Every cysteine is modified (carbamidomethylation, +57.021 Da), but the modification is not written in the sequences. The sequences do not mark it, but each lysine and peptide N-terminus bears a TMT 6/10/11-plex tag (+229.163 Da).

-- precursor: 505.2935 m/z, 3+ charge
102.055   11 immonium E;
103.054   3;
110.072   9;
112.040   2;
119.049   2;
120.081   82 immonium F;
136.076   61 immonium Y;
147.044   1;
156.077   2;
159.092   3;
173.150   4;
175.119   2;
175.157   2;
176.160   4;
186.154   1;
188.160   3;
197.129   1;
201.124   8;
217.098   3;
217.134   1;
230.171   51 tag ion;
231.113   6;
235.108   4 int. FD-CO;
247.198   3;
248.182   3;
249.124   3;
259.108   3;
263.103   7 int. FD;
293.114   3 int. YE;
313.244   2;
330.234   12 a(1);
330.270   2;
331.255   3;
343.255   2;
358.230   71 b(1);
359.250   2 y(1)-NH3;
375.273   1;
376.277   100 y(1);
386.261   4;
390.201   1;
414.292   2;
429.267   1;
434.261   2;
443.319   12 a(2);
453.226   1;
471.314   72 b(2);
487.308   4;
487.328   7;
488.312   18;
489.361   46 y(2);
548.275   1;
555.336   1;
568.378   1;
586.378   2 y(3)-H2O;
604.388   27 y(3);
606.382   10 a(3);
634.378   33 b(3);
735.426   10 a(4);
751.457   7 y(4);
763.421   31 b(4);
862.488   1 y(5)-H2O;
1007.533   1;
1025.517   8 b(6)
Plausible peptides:
  QLYEFDIK (confident)
Molecular formula: C66[13C]8H114N12[15N]2O19
Intensity explained: 85%
Bonds covered: 7 of 7
From protein: N-acetylglucosamine-6-sulfatase (GNS, P15586)
Position in protein: 342-349
Species: Homo sapiens
Measured neutral mass: 1512.859 Da

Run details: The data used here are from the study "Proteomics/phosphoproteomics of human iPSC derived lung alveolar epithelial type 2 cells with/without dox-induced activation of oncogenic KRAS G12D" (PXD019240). In terms of species, the sample is from Homo sapiens. Recorded for this sample: strain: iPSC line with NKX2-1 GFP and SFTPC tdTomato reporters; material: iPSC-derived alveolar epithelial type 2 cells; genotype: doxycycline-inducible KRAS G12D in AAVS1; extract: whole proteome; tmt mix: doxycycline vs vehicle. Digestion: trypsin. Instrument | Q Exactive HF-X. The peak lists were processed by MaxQuant, which moves fragments of known charge to their 1+ m/z.